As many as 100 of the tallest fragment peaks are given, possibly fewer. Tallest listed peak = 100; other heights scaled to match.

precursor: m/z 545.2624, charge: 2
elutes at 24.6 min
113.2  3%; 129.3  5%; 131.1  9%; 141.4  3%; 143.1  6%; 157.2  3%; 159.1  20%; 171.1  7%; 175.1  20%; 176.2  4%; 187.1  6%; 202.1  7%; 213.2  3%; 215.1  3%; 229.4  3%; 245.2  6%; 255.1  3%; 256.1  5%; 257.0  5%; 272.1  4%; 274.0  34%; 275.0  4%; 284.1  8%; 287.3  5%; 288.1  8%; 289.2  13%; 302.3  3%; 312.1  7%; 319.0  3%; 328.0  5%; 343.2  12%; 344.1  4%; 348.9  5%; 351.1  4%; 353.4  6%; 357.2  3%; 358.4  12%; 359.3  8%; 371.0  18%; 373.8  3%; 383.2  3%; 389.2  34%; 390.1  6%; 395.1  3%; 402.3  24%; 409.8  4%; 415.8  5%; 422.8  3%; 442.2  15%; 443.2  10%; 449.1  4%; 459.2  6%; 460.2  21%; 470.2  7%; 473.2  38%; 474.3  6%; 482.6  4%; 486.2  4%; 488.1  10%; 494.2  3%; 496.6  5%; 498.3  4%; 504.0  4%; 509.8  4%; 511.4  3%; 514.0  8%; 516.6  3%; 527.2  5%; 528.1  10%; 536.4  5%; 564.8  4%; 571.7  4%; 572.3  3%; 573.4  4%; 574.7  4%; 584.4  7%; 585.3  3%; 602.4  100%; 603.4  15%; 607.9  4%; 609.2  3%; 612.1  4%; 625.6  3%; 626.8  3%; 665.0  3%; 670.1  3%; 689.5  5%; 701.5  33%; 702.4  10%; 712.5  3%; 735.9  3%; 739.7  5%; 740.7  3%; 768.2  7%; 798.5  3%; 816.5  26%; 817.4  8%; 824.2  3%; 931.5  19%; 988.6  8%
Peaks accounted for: 602.4 -> y5, 473.2 -> y4, 274.0 -> b3, 389.2 -> b4, 701.5 -> y6, 816.5 -> y7, 402.3 -> y3, 460.2 -> a5, 175.1 -> y1, 159.1 -> b2, 931.5 -> y8, 371.0 -> b4-H2O, 603.4 -> y5+i, 289.2 -> y2, 488.1 -> b5, 702.4 -> y6+i, 131.1 -> a2, 817.4 -> y7+i, 470.2 -> b5-H2O, 584.4 -> y5-H2O, 390.1 -> b4+i, 474.3 -> y4+i, 256.1 -> b3-H2O, 272.1 -> y2-NH3, 157.2 -> y1-H2O, 798.5 -> y7-H2O
Candidate sequences:
#1 TGDDVEAINR (confidence 99%)
Molecular formula: C43H72N14O19
Theoretical neutral mass: 1088.5098 Da
Share of listed intensity explained: 58%
Cleavages seen: 8 of 9
Order not shown by the fragments: T1-G2

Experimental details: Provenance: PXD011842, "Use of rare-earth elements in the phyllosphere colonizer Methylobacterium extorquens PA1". The sample under study is from Methylorubrum extorquens PA1. Conditions of this sample: strain: PA1; material: bacterial cells; setting: in planta (Arabidopsis thaliana phyllosphere). Proteolysis: trypsin. Acquisition details: instrument Orbitrap Fusion, fragmentation HCD. Low-resolution MS/MS; allow 0.5 m/z on fragment masses.